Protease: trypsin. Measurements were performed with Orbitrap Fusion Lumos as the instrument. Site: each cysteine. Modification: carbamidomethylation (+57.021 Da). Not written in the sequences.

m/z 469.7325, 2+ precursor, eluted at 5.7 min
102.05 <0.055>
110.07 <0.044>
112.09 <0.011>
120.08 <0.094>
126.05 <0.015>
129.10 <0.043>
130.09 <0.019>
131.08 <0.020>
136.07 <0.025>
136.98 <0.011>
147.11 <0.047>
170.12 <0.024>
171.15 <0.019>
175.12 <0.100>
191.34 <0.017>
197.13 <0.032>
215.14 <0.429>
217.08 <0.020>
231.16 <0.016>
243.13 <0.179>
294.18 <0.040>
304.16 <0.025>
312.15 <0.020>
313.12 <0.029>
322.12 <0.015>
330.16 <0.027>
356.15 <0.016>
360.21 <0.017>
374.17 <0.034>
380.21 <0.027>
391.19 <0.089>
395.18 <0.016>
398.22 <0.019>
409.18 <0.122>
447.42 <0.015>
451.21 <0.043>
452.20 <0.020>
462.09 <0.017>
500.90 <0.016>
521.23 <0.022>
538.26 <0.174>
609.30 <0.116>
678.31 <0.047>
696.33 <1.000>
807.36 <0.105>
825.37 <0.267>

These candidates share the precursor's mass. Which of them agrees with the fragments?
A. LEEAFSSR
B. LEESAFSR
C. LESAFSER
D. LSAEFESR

C: LESAFSER. The matched b and y ions number 4 for A, 4 for B, 9 for C and 4 for D.

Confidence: 99%
Assignments: 175.12 (y(1)); 304.16 (y(2)); 391.19 (y(3)); 538.26 (y(4)); 609.30 (y(5)); 696.33 (y(6)); 825.37 (y(7)); 243.13 (b(2)); 330.16 (b(3)); 374.17 (y(3)-NH3); 521.23 (y(4)-NH3); 678.31 (y(6)-H2O); 807.36 (y(7)-H2O); 312.15 (b(3)-H2O); 215.14 (a(2)); 217.08 (int ES); 102.05 (imm. E); 112.09 (imm. R-NH3); 120.08 (imm. F)